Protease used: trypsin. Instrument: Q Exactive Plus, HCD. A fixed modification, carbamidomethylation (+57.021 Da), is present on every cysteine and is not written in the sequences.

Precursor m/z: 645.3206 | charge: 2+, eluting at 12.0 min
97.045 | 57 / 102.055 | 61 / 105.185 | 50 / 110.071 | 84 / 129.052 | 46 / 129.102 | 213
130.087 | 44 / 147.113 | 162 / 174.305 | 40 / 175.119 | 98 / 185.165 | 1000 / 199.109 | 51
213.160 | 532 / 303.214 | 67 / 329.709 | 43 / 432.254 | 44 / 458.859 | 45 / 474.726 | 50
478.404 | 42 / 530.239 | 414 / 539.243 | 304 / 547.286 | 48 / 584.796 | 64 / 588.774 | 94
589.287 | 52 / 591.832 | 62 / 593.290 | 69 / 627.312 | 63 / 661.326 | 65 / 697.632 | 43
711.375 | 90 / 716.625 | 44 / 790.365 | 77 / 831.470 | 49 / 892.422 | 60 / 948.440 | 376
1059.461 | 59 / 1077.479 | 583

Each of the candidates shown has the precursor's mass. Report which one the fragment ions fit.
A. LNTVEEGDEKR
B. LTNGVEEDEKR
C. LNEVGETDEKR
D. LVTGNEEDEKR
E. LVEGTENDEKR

Answer: E
Looking at matched b and y ions, we get 5 for A, 5 for B, 5 for C, 8 for D and 12 for E.

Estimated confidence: 99%
Peak identities:
y1: 175.119
y2: 303.214
y3: 432.254
y4: 547.286
y5: 661.326
y6: 790.365
y8: 948.440
y8²⁺: 474.726
y9: 1077.479
y9²⁺: 539.243
y10²⁺: 588.774
b2: 213.160
y9-H2O: 1059.461
y9-H2O²⁺: 530.239
a2: 185.165
immonium E: 102.055